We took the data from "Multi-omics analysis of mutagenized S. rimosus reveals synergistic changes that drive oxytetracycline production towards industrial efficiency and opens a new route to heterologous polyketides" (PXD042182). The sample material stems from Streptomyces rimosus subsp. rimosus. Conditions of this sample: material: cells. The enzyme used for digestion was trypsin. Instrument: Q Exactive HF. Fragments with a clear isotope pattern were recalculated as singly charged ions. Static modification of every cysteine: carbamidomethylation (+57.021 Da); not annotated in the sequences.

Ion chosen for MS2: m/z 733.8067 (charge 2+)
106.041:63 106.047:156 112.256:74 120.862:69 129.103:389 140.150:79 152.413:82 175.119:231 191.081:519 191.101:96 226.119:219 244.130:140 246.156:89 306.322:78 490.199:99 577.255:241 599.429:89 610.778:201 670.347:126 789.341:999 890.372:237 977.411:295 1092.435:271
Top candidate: MDKDSTPDSDEAR (0.99)
Monoisotopic mass: 1465.5991 Da; Explained intensity: 58%; Bonds covered: 7 of 12; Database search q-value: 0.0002; Protein match: Uncharacterized protein (SRIMR7_01005, A0ABY3YTB0); Measured neutral mass: 1465.599 Da; Order not fixed by the main ion series: M1-D2, K3-D4, S5-T6, P7-D8, S9-D10
Matched peaks: 175.119 (y1); 244.130 (internal-DK); 246.156 (y2); 490.199 (b4); 577.255 (y5); 610.778 (y11²⁺); 789.341 (y7); 890.372 (b8); 977.411 (y9); 1092.435 (b10)